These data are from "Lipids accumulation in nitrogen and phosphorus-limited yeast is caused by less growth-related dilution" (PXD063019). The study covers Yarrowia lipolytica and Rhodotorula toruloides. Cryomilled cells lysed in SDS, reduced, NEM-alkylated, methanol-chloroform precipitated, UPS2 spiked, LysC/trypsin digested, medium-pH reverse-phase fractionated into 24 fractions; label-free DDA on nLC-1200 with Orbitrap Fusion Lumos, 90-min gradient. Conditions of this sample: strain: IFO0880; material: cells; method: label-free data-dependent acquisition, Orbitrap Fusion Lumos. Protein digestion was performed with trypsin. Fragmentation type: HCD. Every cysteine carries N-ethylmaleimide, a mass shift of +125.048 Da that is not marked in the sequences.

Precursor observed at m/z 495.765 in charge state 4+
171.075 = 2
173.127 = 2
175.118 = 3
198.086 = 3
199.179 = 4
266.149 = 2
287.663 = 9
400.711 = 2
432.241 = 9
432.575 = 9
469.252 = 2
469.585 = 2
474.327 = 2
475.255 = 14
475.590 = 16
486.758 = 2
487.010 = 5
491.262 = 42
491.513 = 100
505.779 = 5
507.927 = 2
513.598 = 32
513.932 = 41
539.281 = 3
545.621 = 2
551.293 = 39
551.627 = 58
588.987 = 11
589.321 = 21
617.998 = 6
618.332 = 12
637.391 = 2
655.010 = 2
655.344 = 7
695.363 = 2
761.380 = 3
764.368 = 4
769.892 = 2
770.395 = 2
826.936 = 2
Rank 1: QSIIDEQRPLPEGWRR
Est. probability: 50%
Close rivals: QSILDEQRPLPEGWRR (prob. 50%)
The I/L forms fit the peaks equally well.
Neutral mass: 1979.031 Da
Ions assigned (first sequence):
y1	175.118
b2-18	198.086
y4^2+	287.663
y6^2+	400.711
y10^3+	432.241
y10^3+ iso1	432.575
y11^3+	475.255
y11^3+ iso1	475.590
prec-18^4+	491.262
prec-17^4+	491.513
y8^2+	505.779
y12^3+	513.598
y12^3+ iso1	513.932
b5-18	539.281
y13^3+	551.293
y13^3+ iso1	551.627
y14^3+	588.987
y14^3+ iso1	589.321
y15^3+	617.998
y15^3+ iso1	618.332
y12-17^2+	761.380
y12^2+	769.892
y12^2+ iso1	770.395